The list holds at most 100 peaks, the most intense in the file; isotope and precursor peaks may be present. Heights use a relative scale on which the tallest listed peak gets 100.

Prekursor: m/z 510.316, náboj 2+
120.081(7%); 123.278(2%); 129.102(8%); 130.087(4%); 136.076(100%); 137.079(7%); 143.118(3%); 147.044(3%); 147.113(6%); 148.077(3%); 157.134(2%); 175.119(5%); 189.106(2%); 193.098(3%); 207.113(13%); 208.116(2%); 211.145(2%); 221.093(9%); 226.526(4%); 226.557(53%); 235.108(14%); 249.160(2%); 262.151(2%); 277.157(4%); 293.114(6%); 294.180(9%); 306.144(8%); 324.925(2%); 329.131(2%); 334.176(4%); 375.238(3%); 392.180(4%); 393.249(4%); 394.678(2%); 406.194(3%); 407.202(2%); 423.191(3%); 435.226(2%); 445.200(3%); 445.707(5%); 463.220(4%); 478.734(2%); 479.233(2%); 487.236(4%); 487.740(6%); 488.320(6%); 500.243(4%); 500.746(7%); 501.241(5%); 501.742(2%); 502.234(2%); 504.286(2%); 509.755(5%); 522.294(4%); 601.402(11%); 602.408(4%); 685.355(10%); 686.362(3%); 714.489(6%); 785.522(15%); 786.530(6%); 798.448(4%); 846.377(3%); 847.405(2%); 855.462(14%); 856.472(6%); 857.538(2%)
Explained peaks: 175.12 (y1) | 262.15 (y2) | 375.24 (y3) | 488.32 (y4) | 601.40 (y5) | 714.49 (y6) | 785.52 (y7) | 235.11 (b2) | 306.14 (b3) | 207.11 (a2) | 136.08 (imm Y) | 137.08 (imm Y isotope) | 208.12 (a2 isotope) | 602.41 (y5 isotope) | 786.53 (y7 isotope)
Candidate: YAALLIISR (almost certain, 99%)
Modifications: none | Chemical formula: C48H82N12O12 | Monoisotopic mass: 1018.6175 Da | Intensity explained: 44% | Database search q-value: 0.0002 | Precursor neutral mass: 1018.617 Da | Residues whose order the peaks leave open: Y1-A2
Apparently also in the isolation window: YGLYEVFK (2+, m/z 509.77): 147.11 (y1) | 221.09 (b2) | 294.18 (y2) | 334.18 (b3) | 393.25 (y3) | 522.29 (y4) | 685.36 (y5) | 855.46 (y7)

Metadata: Sample from Fomitopsis pinicola. Proteolysis was carried out with trypsin. Source instrument: Orbitrap Exploris 480.